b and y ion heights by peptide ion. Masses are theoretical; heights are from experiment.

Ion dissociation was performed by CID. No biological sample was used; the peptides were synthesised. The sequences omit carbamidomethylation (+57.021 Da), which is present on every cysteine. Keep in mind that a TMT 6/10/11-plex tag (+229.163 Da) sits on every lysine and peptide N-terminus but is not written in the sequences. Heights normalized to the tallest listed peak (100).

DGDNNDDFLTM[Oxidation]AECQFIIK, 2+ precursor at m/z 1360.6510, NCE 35
975.385 / 100 b(7)
860.358 / 62 b(6)
517.246 / 38 b(3)
1235.538 / 38 b(9)
1745.917 / 38 y(12)
1037.602 / 31 y(6)
1122.454 / 31 b(8)
1237.681 / 31 y(8)
489.360 / 19 y(2)
1166.644 / 19 y(7)
1485.764 / 19 y(10)
1683.701 / 19 b(13)
1860.944 / 19 y(13)
602.444 / 12 y(3)
749.512 / 12 y(4)
877.571 / 12 y(5)
1336.585 / 12 b(10)
745.331 / 6 b(5)
1384.717 / 6 y(9)
1483.621 / 6 b(11)
1554.658 / 6 b(12)
1598.848 / 6 y(11)

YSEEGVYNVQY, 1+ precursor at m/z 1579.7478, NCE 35
1270.615 / 100 b(9)
1171.547 / 80 b(8)
1398.674 / 80 b(10)
894.441 / 55 b(6)
1057.504 / 42 b(7)
795.372 / 29 b(5)
738.351 / 25 b(4)
609.308 / 11 b(3)
480.266 / 2 b(2)
1187.521 / 1 y(10)

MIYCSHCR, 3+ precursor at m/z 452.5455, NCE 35
474.295 / 100 b(2)
559.241 / 86 y(4)
637.358 / 62 b(3)
441.671 / 59 y(6)^2+
472.209 / 50 y(3)
335.150 / 36 y(2)
719.271 / 27 y(5)
236.608 / 19 y(3)^2+
360.139 / 19 y(5)^2+
361.211 / 15 b(1)
280.124 / 11 y(4)^2+
591.259 / 11 b(7)^2+
797.389 / 10 b(4)
884.421 / 9 b(5)
175.119 / 7 y(1)
498.213 / 6 y(7)^2+
511.243 / 4 b(6)^2+
882.335 / 3 y(6)